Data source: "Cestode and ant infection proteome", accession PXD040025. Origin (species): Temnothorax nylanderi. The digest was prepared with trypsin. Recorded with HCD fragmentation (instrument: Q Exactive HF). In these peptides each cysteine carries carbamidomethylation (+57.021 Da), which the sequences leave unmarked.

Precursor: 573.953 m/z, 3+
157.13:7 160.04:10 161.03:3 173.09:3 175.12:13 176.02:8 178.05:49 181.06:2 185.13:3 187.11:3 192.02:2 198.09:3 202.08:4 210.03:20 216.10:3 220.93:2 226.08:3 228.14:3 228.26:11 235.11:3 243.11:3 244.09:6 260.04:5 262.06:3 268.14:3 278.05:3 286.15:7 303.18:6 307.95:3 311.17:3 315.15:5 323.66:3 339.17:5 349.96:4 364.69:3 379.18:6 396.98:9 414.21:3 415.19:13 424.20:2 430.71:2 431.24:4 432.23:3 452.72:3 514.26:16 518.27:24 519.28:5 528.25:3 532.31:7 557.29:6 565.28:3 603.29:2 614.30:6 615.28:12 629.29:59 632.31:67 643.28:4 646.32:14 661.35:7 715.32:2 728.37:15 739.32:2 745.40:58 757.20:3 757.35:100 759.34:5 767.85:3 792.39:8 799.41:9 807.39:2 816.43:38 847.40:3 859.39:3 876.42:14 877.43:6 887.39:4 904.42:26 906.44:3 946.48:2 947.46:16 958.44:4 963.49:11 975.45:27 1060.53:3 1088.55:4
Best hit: REEVDQFALNSQQR
Confidence: very strong
Calculated mass: 1718.8336 Da
Bonds covered: 12 of 13
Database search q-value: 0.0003
Precursor neutral mass: 1718.837 Da
Residues the ladder does not order: R1-E2
Marked peaks:
internal AL-CO 157.13
y1 175.12
internal AL 185.13
internal SQ-H2O 198.09
internal NS 202.08
internal SQ 216.10
internal LN 228.14
internal DQ 244.09
b2-H2O 268.14
b2 286.15
y2 303.18
b5++ 315.15
y6-NH3++ 364.69
b6++ 379.18
y3-NH3 414.21
b3 415.19
y3 431.24
b7++ 452.72
b4 514.26
y4 518.27
y5-H2O 614.30
y5-NH3 615.28
b5 629.29
y5 632.31
y6-NH3 728.37
y6 745.40
b6 757.35
y7-NH3 799.41
y7 816.43
a7 876.42
b7-NH3 887.39
b7 904.42
y8-NH3 946.48
a8 947.46
b8-NH3 958.44
y8 963.49
b8 975.45
b9 1088.55